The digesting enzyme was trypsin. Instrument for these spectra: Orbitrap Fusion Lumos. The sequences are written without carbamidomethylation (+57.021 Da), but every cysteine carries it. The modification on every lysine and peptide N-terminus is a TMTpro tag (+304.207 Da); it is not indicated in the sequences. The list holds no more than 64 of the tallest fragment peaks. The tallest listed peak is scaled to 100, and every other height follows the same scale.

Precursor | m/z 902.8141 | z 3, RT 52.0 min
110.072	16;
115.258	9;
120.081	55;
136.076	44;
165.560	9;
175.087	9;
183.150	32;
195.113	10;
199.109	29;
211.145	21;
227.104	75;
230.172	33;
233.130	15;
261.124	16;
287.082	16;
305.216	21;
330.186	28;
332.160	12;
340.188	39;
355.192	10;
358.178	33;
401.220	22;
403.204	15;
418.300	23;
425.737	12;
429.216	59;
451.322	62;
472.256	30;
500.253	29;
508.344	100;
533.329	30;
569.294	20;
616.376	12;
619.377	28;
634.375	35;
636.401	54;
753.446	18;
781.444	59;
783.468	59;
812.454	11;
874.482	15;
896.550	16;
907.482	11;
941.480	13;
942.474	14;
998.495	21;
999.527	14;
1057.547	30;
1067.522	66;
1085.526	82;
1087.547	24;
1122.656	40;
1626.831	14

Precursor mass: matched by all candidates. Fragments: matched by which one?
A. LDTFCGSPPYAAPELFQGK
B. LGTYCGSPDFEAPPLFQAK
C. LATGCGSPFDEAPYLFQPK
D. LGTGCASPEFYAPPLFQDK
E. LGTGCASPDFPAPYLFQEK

Option A, LDTFCGSPPYAAPELFQGK. Counting the matched b and y ions gives 14 for A, 2 for B, 3 for C, 2 for D and 2 for E.

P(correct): 0.99
Ions assigned: 451.322 -> y1+ +K; 508.344 -> y2+ +G; 636.401 -> y3+ +Q; 783.468 -> y4+ +F; 896.550 -> y5+ +L; 1122.656 -> y7+ +PE; 1087.547 -> y17++; 418.300 -> b1+ +L; 533.329 -> b2+ +D; 634.375 -> b3+ +T; 781.444 -> b4+ +F; 941.480 -> b5+ +C; 998.495 -> b6+ +G; 1085.526 -> b7+ +S; 619.377 -> y3-NH3+; 874.482 -> y14-H2O++; 1067.522 -> b7-H2O+; 753.446 -> a4+; 195.113 -> internal PP; 199.109 -> internal PE-CO; 227.104 -> internal PE; 233.130 -> internal PY-CO; 261.124 -> internal PY; 332.160 -> internal PYA; 340.188 -> internal PEL; 358.178 -> internal PPY; 429.216 -> internal PPYA; 500.253 -> internal PPYAA; 120.081 -> Imm-F; 136.076 -> Imm-Y; 305.216 -> cleaved tag